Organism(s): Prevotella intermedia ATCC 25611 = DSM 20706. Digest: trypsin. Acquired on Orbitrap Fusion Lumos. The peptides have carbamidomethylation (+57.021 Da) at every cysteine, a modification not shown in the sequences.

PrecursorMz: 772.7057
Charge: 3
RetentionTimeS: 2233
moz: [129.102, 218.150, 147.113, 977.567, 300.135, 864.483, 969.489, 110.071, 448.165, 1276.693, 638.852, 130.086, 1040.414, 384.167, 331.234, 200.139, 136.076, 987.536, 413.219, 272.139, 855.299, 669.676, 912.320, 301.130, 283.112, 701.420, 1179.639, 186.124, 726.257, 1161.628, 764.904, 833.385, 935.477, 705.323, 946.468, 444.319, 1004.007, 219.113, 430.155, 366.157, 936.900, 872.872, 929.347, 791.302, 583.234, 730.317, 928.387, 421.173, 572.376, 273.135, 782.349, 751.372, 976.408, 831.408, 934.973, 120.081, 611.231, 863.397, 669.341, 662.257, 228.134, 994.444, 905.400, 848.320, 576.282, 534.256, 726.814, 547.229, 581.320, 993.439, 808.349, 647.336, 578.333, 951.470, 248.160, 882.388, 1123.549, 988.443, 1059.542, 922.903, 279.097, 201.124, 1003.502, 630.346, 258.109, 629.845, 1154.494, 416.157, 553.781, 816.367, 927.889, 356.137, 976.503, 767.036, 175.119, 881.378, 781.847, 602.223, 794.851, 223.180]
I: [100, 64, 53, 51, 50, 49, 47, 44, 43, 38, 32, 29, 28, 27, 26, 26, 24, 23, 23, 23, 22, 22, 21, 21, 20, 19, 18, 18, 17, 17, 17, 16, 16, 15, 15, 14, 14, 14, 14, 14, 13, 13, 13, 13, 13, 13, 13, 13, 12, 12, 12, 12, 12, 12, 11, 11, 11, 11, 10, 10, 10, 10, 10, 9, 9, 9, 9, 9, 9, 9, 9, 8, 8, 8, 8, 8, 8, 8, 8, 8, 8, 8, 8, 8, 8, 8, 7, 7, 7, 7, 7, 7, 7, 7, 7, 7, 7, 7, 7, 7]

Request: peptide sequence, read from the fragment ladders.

Precursor neutral mass is 2315.095 Da (m/z 772.7057, charge state 3+).

y ladder, starting at 19.018 for water plus a proton, read from the C-terminus:
y1 147.113: +128.095 = K
y2 218.150: +71.037 = A
y3 331.234: +113.084 = L/I
y4 444.319: +113.085 = L/I
y5 572.376: +128.057 = Q
y6 701.420: +129.044 = E
y7 864.483: +163.063 = Y
y8 977.567: +113.084 = L/I
y(n) 1179.639: +202.072 = perhaps A + M, or D + S (order unknown)
y(n) 1276.693: +97.054 = P
Step from the last y ion to MH+: 1039.41 = an unresolved gap

b ladder as read from the N-terminus, with a proton (1.007) as the base:
b(n) 448.165: +447.158 = an unresolved gap
b(n) 611.231: +163.066 = Y
b(n) 726.257: +115.026 = D
b(n) 855.299: +129.042 = E
b(n) 912.320: +57.021 = G
b(n) 1040.414: +128.094 = K

These singly charged ions give only part of the sequence: {447.158}YDEGKP{202.072}LYEQLLAK. L stands for leucine or isoleucine, which have the same mass.

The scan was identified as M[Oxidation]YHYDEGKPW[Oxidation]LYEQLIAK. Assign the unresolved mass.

The gap of 447.158 is M[Oxidation]YH, calculated 447.158.
The gap of 202.072 is W[Oxidation], calculated 202.074.
Its calculated mass is 2315.093 Da, and the precursor gives 2315.095.

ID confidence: 90%
Identified fragments:
147.113,y1
218.150,y2
331.234,y3
444.319,y4
572.376,y5
701.420,y6
864.483,y7
977.567,y8
1179.639,y9
1276.693,y10
638.852,y10 2+
934.973,y15 2+
1003.502,y16 2+
669.341,y16 3+
448.165,b3
611.231,b4
726.257,b5
855.299,b6
912.320,b7
1040.414,b8
726.814,b11 2+
808.349,b12 2+
872.872,b13 2+
936.900,b14 2+
993.439,b15 2+
129.102,y1-H2O
130.086,y1-NH3
200.139,y2-H2O
201.124,y2-NH3
1161.628,y9-H2O
581.320,y9-H2O 2+
629.845,y10-H2O 2+
384.167,b3-CH4SO
430.155,b3-H2O
547.229,b4-CH4SO
662.257,b5-CH4SO
791.302,b6-CH4SO
848.320,b7-CH4SO
927.889,b14-H2O 2+
928.387,b14-NH3 2+
283.112,a2
583.234,a4
751.372,precursor-CH4SO 3+
767.036,precursor-NH3 3+
186.124,int. GK
258.109,int. EQ
272.139,int. PW[Oxidation]-CO
273.135,int. YH-CO
279.097,int. YD
300.135,int. PW[Oxidation]
301.130,int. YH
413.219,int. PW[Oxidation]L
416.157,int. HYD
421.173,int. YEQ
534.256,int. LYEQ
576.282,int. PW[Oxidation]LY
705.323,int. PW[Oxidation]LYE
833.385,int. PW[Oxidation]LYEQ
110.071,imm. H
136.076,imm. Y
630.346,y10-H2O 2+ 13C
669.676,y16 3+ 13C
935.477,y15 2+ 13C
1004.007,y16 2+ 13C